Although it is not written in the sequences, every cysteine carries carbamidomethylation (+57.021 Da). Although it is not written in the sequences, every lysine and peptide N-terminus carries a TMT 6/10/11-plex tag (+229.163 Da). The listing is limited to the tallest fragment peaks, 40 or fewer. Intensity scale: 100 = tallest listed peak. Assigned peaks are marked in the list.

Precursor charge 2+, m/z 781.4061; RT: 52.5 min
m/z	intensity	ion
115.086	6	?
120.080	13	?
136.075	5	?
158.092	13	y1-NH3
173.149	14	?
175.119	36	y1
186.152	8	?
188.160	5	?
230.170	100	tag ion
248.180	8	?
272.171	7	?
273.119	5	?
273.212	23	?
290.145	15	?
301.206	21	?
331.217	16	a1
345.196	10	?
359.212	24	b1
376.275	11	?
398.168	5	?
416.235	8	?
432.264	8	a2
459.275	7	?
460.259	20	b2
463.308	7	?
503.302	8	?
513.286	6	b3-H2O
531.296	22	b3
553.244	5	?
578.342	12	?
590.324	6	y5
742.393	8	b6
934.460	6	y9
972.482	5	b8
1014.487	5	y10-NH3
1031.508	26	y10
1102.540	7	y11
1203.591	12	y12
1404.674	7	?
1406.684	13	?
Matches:
  ETAPGGTESQSLR, 99%
Mods: only the fixed ones | Matched intensity: 59% | Bonds covered: 7 of 12 | Protein match: Rho GTPase-activating protein 18 (ARHGAP18, Q8N392) | Position in protein: 183-195 | Residues whose order the peaks leave open: T7-E8, S9-L12

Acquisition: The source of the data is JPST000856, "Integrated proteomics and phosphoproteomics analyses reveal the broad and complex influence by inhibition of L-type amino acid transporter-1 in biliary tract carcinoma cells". The sample analysed here came from Homo sapiens. Sample details: strain: HuCCT1; material: biliary tract cancer cells; extract: whole proteome. Digestion enzyme: trypsin. Source instrument: Q Exactive.